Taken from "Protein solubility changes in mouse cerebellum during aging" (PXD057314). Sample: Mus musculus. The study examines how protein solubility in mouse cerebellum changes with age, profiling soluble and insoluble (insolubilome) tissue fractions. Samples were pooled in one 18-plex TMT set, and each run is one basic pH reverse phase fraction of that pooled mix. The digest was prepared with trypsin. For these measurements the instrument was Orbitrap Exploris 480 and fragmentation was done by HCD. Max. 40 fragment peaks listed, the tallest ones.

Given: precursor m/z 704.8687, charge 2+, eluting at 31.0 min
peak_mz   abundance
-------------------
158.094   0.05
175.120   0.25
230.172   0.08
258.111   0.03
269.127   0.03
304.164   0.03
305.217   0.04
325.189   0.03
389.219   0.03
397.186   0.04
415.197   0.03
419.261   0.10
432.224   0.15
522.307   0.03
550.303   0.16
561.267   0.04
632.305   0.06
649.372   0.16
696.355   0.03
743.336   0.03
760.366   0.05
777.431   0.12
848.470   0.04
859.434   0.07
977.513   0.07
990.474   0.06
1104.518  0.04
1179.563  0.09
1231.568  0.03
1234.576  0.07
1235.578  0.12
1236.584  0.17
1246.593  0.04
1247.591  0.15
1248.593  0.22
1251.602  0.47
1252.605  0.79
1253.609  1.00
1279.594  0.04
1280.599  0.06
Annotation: 175.120: y1 | 550.303: b2 | 649.372: b3 | 432.224: y3 | 777.431: b4 | 419.261: b1 | 977.513: b6 | 859.434: y7 | 990.474: y8 | 632.305: y5 | 158.094: y1-17 | 760.366: y6 | 561.267: y4 | 848.470: b5 | 305.217: cleaved tag | 522.307: a2 | 696.355: precursor-17(2+) | 304.164: y2 | 415.197: y3-17 | 743.336: y6-17
Possible identities: {"(+304.21)-NMVQAEQER": 0.99}
Chemical formula: C51[13C]7H98N16[15N]2O20S; Precursor error: +9.0 ppm; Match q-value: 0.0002; Source protein: Huntingtin (Htt, P42859); Observed mass: 1407.723 Da; Residues the ladder does not order: none